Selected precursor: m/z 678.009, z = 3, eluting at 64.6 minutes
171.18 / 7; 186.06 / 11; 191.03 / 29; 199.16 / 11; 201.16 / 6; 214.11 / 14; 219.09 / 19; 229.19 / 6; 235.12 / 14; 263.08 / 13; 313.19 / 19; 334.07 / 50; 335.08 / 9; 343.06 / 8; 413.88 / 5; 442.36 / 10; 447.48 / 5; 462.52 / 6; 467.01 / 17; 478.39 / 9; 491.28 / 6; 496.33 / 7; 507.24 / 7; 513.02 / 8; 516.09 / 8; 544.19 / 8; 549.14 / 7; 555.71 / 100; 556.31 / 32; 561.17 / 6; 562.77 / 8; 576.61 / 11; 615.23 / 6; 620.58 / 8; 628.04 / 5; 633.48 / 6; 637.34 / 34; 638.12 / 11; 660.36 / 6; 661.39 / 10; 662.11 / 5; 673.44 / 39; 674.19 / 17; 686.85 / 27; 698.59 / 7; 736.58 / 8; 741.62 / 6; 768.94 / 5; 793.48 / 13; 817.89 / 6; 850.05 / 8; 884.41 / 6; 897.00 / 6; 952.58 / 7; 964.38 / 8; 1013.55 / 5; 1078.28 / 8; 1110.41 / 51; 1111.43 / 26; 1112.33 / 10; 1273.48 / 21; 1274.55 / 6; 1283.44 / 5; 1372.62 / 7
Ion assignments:
555.71	y11 2+
1110.41	y11
334.07	b3
637.34	y12 2+
191.03	a2
686.85	y13 2+
1111.43	y11 iso1
1273.48	y12
219.09	b2
793.48	y15 2+
850.05	y16 2+
736.58	y14 2+
1372.62	y13
507.24	y10 2+
561.17	b5
491.28	y5
884.41	y9
660.36	b6
615.23	y7-H2O
1274.55	y12 iso1
1013.55	y10
Ranked matches:
- AFDLNVVYPENHAATTAAK [high]
Modifications: none
Molecular formula: C91H138N24O29
Calculated monoisotopic mass: 2031.0062 Da
Share of listed intensity explained: 51%
Protein: R-phenyllactate dehydratase, medium subunit (fldB, D6GTN5)
Protein positions: 62-80
Stretches of unproven order: A1-F2, N11-A14, T15-K19

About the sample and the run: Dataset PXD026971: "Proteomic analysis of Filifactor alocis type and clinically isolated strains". Sample source (organism): Filifactor alocis. Plate-grown cells (FAA, anaerobic, 3 days) suspended in PBS, digested with PreOmics iST kit; nano-LC C18 (EASY-Spray) 110 min gradient, Orbitrap Fusion DDA, HCD ion trap MS/MS; pooled reference sample for Progenesis label-free quantification. Sample details: material: cells; medium: fastidious anaerobe agar; time: 3 days; extract: tryptic digest (PreOmics iST). The proteins had been digested by trypsin. The instrument in this experiment was Orbitrap Fusion; ions were fragmented by HCD. Expect fragment mass errors of up to 0.5 m/z.